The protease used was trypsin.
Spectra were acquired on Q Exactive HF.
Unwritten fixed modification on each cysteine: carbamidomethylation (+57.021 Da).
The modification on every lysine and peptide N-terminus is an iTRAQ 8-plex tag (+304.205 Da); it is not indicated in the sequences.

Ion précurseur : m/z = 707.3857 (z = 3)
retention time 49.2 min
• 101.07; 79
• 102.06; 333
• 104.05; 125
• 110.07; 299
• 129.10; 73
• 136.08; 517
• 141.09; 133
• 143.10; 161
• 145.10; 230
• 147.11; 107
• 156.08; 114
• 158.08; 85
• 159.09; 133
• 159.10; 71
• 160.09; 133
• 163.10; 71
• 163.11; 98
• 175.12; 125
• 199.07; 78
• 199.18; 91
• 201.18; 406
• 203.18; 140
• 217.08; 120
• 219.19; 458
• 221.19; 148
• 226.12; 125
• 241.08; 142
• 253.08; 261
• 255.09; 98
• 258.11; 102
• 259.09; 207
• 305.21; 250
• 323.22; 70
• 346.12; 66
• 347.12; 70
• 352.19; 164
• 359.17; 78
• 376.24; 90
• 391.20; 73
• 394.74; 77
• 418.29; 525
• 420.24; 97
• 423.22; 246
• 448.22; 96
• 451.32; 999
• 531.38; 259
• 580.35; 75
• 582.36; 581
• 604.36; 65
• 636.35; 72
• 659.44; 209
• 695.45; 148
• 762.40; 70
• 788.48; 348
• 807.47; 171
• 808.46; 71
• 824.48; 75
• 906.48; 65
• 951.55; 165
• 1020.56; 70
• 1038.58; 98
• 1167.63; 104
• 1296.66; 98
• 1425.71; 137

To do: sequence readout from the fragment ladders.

Precursor record: m/z 707.3857 | charge 3+ | neutral mass 2119.135 Da.

With water plus a proton (19.018) as the starting point, the y ladder from the C-terminus reads:
y1 451.32: +432.30 = K(+304.21)
y2 582.36: +131.04 = M
y3 695.45: +113.09 = L/I
y4 824.48: +129.03 = E
Going from the last y ion to the whole peptide (MH+): 1295.66 = a gap (residues unknown)

Reading the b ions from the N-terminus, with a proton (1.007) as the start:
b1 418.29: +417.28 = L/I with the terminal +304.21
b2 531.38: +113.09 = L/I
b3 659.44: +128.06 = Q
b4 788.48: +129.04 = E
b5 951.55: +163.07 = Y
b6 1038.58: +87.03 = S
b7 1167.63: +129.05 = E
b8 1296.66: +129.03 = E
b9 1425.71: +129.05 = E
Remaining mass between the last b ion and MH+ - H2O: 676.42 = a gap (residues unknown)

For the matched peptide, LLQEYSEEELMK, the calculated mass is 2119.133 Da. The mass differences alone cannot distinguish L from I.

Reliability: very strong
Assignments: Imm-Q at 101.07, Imm-E at 102.06, Imm-M at 104.05, Imm-Y at 136.08, SE-H2O internal at 199.07, SE internal at 217.08, EE-H2O internal at 241.08, QE internal at 258.11, EE internal at 259.09, SEE internal at 346.12, b1 at 418.29, y1 at 451.32, b2 at 531.38, y2 at 582.36, b3 at 659.44, y3 at 695.45, b4 at 788.48, y4-NH3 at 807.47, y4 at 824.48, b5 at 951.55, b6-H2O at 1020.56, b6 at 1038.58, b7 at 1167.63, b8 at 1296.66, b9 at 1425.71